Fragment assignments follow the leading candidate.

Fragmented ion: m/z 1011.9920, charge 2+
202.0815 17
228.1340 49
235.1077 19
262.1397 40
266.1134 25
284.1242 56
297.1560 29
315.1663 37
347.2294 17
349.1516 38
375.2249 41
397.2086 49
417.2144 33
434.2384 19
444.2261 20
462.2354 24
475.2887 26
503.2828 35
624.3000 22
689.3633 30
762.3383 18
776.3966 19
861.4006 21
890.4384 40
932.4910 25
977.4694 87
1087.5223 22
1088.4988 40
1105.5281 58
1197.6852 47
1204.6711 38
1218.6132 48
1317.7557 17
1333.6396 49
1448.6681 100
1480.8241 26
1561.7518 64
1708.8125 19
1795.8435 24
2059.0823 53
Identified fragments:
  202.0815 int. NS
  228.1340 b2
  235.1077 int. SF
  262.1397 y2
  297.1560 b3-H2O
  315.1663 b3
  349.1516 int. NSF
  375.2249 y3
  434.2384 a4
  444.2261 b4-H2O
  462.2354 b4
  503.2828 y4
  689.3633 y5
  776.3966 y6
  890.4384 y7
  977.4694 y8
  1087.5223 y9-H2O
  1088.4988 y9-NH3
  1105.5281 y9
  1218.6132 y10
  1333.6396 y11
  1448.6681 y12
  1561.7518 y13
  1708.8125 y14
  1795.8435 y15
Plausible peptides: {"INSFLDDLQSNSWQLDK": "secure"}
Elemental formula: C89H135N23O31
Intensity explained: 67%
Bonds covered: 14 of 16
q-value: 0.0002
Protein: Vacuolar import and degradation protein 22 (VID22, Q05934)
Location: 441-457
Species: Saccharomyces cerevisiae
Observed mass: 2021.969 Da
Order not fixed by the main ion series: I1-N2, D16-K17

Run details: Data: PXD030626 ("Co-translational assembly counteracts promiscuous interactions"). Sampled organism(s): Saccharomyces cerevisiae. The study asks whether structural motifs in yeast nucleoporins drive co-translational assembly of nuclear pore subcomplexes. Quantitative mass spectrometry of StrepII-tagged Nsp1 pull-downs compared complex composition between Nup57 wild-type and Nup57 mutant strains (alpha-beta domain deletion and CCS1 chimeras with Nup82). Experimental condition: material: affinity pull-down eluate. Peptides were generated by digestion with trypsin. These spectra were measured on Orbitrap Fusion Lumos. These are deconvoluted peaks, so an ion of higher charge, the precursor included, can appear at its 1+ m/z.